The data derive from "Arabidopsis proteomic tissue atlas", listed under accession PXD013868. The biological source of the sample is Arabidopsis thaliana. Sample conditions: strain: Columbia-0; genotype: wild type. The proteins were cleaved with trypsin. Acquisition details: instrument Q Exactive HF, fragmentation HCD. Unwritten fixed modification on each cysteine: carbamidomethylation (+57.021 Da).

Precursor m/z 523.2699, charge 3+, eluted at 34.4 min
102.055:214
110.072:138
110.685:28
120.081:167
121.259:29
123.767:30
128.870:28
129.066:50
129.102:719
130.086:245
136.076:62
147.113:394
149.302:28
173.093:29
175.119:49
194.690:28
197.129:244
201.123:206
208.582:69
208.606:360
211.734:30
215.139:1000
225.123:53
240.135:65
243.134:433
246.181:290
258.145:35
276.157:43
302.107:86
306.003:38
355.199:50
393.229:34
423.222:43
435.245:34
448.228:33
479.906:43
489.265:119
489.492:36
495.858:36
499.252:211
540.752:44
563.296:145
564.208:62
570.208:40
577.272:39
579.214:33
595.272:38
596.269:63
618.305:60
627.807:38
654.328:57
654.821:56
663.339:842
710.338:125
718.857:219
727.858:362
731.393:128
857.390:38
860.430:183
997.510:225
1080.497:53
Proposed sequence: LEAEKHELENEVK
Chance of being right: 0.99
Competing matches: none
Chemical formula: C67H110N18O25
Calculated mass: 1566.7890 Da
Intensity explained: 69%
Measured neutral mass: 1566.788 Da
Assignments: 102.055 (immonium E); 110.072 (immonium H); 129.102 (y1-H2O); 130.086 (y1-NH3); 147.113 (y1); 215.139 (a2); 225.123 (b2-H2O); 240.135 (internal EK-H2O); 243.134 (b2); 246.181 (y2); 258.145 (internal EK); 489.265 (y4); 499.252 (y8++); 563.296 (y9++); 618.305 (y5); 654.328 (y11-H2O++); 654.821 (y11-NH3++); 663.339 (y11++); 718.857 (y12-H2O++); 727.858 (y12++); 731.393 (y6); 860.430 (y7)